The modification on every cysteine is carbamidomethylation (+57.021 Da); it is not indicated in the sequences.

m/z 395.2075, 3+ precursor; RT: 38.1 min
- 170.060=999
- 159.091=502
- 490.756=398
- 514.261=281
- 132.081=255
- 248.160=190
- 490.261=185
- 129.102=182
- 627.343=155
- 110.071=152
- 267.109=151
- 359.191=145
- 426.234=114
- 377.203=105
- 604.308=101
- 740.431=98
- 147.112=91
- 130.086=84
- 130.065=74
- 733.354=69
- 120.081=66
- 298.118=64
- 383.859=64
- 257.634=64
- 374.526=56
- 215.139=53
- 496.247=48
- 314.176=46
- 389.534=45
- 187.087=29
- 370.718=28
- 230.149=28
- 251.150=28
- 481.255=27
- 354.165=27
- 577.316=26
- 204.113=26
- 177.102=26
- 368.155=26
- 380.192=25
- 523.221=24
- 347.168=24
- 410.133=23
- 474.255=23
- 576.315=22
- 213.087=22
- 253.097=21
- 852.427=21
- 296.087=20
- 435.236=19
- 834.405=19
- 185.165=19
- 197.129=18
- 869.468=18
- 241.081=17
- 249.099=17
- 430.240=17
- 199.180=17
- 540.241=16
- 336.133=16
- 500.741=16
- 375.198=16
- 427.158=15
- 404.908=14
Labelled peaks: {"147.11": "y1 +K", "248.16": "y2 +T", "377.20": "y3 +E", "514.26": "y4 +H", "257.63": "y4++", "627.34": "y5 +L", "314.18": "y5++", "740.43": "y6 +L", "370.72": "y6++", "869.47": "y7 +E", "435.24": "y7++", "129.10": "y1-H2O", "130.09": "y1-NH3", "230.15": "y2-H2O", "359.19": "y3-H2O", "496.25": "y4-H2O", "426.23": "y7-H2O++", "490.26": "y8-H2O++", "490.76": "y8-NH3++", "298.12": "b2-NH3", "427.16": "b3-NH3", "540.24": "b4-NH3", "389.53": "parent-NH3+++", "249.10": "internal-HE-H2O", "251.15": "internal-LH", "267.11": "internal-HE", "368.16": "internal-HET", "380.19": "internal-LHE", "110.07": "Imm-H", "159.09": "Imm-W"}
Interpretation: WQELLHETK (prob. 0.99)
Formula: C54H82N14O16; Monoisotopic mass: 1182.6033 Da; Error: -2.2 ppm; Matched intensity: 59%; Protein's organism: Homo sapiens; Observed mass: 1182.601 Da

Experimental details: Sample origin: Homo sapiens. Acquired with HCD fragmentation.